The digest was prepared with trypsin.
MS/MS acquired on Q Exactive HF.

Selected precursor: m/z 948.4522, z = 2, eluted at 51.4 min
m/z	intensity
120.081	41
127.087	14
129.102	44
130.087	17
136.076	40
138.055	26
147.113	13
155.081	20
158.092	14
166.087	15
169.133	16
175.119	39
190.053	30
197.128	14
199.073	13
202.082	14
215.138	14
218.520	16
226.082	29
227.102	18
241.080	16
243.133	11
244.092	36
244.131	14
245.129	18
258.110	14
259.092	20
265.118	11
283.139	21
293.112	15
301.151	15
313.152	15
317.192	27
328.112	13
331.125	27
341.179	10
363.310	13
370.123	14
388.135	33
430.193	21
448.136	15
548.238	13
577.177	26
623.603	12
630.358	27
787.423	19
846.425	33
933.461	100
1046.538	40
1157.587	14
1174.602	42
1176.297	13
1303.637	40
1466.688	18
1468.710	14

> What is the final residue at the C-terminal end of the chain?
Arginine, written R.

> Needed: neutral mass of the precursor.
Neutral mass = 2 × (m/z − 1.00728) = 1894.890 Da.

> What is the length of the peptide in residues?
It contains 17 residues.

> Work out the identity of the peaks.
175.119 is y(1) +R, 317.192 is y(3) +AA, 630.358 is y(6) +ALE, 846.425 is y(8) +SE, 933.461 is y(9) +S, 1046.538 is y(10) +L, 1174.602 is y(11) +Q, 1303.637 is y(12) +E, 1466.688 is y(13) +Y, 301.151 is b(3) +VSN, 430.193 is b(4) +E, 158.092 is y(1)-NH3, 1157.587 is y(11)-NH3, 283.139 is b(3)-H2O, 331.125 is internal SNE, 136.076 is immonium Y

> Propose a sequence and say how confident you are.
VSNEYEQLSSEALEAAR
Confidence: 99%

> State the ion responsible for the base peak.
m/z 933.461 is identified as y(9), representing the last 9 residues (SSEALEAAR), charge 1+.

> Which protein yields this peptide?
60S ribosomal protein uL16 (An12g04870, A0A254U846, Aspergillus niger), residues 53 to 69; the same sequence is also encoded elsewhere (other genes: 4).

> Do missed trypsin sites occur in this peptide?
Zero missed sites.

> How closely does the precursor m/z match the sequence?
m/z (calc) = 948.4527; error = -0.5 ppm.